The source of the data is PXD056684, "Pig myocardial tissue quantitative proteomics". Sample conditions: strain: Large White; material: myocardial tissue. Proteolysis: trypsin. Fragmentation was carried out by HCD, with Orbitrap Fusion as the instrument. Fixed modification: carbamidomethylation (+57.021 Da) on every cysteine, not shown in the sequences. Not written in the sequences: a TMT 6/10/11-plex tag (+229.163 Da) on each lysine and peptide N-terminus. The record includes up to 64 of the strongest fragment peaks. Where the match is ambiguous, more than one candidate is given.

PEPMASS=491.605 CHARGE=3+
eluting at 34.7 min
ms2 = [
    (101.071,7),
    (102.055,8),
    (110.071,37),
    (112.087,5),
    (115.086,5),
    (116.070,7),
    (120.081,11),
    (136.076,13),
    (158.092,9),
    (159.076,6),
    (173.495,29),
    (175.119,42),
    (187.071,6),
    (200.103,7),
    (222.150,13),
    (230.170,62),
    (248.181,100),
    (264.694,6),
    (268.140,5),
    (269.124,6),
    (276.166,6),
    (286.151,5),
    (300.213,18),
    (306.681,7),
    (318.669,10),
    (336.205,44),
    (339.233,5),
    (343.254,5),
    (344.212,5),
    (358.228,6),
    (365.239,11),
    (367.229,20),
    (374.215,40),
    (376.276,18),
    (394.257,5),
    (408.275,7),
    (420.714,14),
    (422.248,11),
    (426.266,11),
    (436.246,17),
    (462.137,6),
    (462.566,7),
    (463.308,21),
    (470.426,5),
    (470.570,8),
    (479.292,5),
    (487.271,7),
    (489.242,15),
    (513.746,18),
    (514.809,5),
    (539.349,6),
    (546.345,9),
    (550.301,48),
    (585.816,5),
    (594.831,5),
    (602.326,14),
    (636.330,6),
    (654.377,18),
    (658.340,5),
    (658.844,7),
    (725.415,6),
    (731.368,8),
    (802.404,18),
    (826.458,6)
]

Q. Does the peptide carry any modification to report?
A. No, none to report.

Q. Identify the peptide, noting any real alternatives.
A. GRLDAELDAQR
Match confidence: very strong
Other candidates: n/a

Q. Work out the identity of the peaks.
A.
230.17,intact tag
550.30,b8^2
336.21,b4^2
175.12,y1
374.22,y3
654.38,b4-17
802.40,y7
436.25,b6^2
489.24,y4
602.33,y5
222.15,b2^2
426.27,b2-17
158.09,y1-17
731.37,y6
102.06,imm E
101.07,imm Q
539.35,b3-17
725.42,b5-17
585.82,b9^2
286.15,y2-17
112.09,imm R-17

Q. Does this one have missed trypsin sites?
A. 1, after R2.

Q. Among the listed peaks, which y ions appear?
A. y1, y3, y4, y5, y6 and y7.